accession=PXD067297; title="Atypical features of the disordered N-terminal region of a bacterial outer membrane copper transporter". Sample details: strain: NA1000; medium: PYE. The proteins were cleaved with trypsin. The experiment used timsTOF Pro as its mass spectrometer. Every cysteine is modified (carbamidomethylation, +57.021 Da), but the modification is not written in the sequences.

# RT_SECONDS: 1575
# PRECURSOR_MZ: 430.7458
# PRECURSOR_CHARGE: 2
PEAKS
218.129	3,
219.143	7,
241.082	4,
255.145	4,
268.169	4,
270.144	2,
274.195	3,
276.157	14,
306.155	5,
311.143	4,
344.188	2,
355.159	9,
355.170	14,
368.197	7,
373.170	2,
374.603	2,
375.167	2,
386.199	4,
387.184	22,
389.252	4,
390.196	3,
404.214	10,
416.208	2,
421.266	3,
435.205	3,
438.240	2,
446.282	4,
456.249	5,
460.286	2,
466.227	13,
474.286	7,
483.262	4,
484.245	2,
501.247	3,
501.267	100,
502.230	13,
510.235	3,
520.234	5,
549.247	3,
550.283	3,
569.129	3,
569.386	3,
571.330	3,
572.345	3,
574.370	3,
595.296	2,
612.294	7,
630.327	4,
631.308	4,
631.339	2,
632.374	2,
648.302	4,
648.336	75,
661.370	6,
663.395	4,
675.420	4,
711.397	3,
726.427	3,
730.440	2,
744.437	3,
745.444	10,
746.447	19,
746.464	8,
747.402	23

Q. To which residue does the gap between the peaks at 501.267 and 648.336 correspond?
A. It works out to 147.069, which fits phenylalanine (F) (residue mass 147.068).

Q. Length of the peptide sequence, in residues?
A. The peptide is 7 residues long.

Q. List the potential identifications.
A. LVFPQEK
Certainty: 0.99
Other candidates: none found

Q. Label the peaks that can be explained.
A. 276.157 y2 | 355.159 internal PQE | 386.199 y3-H2O | 387.184 y3-NH3 | 404.214 y3 | 483.262 y4-H2O | 484.245 y4-NH3 | 501.267 y4 | 502.230 internal FPQE | 630.327 y5-H2O | 631.308 y5-NH3 | 648.336 y5 | 747.402 y6